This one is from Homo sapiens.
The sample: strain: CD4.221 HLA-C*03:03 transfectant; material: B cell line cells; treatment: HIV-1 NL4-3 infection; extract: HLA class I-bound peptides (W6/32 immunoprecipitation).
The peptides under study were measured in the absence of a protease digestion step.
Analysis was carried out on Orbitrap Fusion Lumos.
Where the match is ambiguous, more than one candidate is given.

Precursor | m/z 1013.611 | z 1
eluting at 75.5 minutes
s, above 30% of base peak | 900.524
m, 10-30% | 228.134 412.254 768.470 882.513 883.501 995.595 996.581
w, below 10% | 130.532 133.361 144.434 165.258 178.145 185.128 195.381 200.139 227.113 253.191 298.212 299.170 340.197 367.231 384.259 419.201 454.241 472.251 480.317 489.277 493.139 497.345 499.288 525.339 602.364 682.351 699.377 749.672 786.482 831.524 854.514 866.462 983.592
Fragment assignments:
  185.128 b2
  228.134 y2-H2O
  298.212 b3
  299.170 int. AIN
  384.259 a4
  412.254 b4
  472.251 y4-NH3
  489.277 y4
  497.345 a5
  525.339 b5
  602.364 y5
  699.377 y6-NH3
  768.470 b7
  854.514 a8
  882.513 b8
  883.501 y8-NH3
  900.524 y8
  995.595 precursor-H2O
  996.581 precursor-NH3
Peptide call: IAINISRNL - almost certain
Formula: C44H80N14O13; Monoisotopic mass: 1012.6029 Da; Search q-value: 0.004; Protein match: Biogenesis of lysosome-related organelles complex 1 subunit 2 (BLOC1S2, Q6QNY1); Location: 83-91; Organism: Homo sapiens; Observed mass: 1012.604 Da; Residues whose order the peaks leave open: S6-R7